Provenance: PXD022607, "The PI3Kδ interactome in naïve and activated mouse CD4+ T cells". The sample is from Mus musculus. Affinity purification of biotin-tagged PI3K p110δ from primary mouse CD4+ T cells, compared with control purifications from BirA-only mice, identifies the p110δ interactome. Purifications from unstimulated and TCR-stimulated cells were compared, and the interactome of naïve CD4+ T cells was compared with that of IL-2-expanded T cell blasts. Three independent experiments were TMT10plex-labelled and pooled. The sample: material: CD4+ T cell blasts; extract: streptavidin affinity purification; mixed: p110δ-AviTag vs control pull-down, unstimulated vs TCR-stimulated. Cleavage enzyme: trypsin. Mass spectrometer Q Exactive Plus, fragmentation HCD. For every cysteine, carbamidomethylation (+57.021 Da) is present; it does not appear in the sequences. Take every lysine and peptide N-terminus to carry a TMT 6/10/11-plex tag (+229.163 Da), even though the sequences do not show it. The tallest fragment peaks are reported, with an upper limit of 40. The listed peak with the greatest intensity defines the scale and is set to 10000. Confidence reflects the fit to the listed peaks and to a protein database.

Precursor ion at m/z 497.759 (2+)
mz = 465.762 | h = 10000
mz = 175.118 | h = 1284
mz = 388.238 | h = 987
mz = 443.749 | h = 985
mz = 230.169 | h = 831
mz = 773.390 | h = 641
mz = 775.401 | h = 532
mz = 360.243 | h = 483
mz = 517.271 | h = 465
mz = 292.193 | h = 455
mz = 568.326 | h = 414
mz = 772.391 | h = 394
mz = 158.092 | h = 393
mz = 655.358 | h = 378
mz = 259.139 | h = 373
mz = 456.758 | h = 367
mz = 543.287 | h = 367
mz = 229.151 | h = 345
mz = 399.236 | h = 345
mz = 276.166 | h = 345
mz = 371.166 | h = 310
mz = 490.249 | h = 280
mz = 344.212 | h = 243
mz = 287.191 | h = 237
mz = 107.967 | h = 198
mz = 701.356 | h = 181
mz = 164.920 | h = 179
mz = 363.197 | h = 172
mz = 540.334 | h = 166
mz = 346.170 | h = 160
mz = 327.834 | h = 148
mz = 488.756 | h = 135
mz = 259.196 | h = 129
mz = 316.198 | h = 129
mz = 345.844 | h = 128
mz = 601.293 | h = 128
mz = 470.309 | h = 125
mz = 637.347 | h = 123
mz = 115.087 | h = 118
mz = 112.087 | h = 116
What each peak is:
y1: 175.118
y2: 276.166
y3: 363.197
b1: 287.191
b2: 388.238
y1-NH3: 158.092
y2-NH3: 259.139
y3-NH3: 346.170
y5-CH4SO: 543.287
b4-CH4SO: 568.326
b5-CH4SO: 655.358
a1: 259.196
a2: 360.243
precursor-CH4SO²⁺: 465.762
precursor-H2O²⁺: 488.756
imm. R-NH3: 112.087
cleaved tag: 230.169
Top candidate: GTPM[Oxidation]STR (confidence 0.99)
Mods: oxidation on M4
Elemental formula: C37[13C]4H72N11[15N]O14S
Calculated monoisotopic mass: 993.5116 Da
Matched intensity: 71%
Bond coverage: 5 of 6
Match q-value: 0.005
Protein: Nuclear pore complex protein Nup133 (Nup133, Q8R0G9)
Stretches of unproven order: P3-M4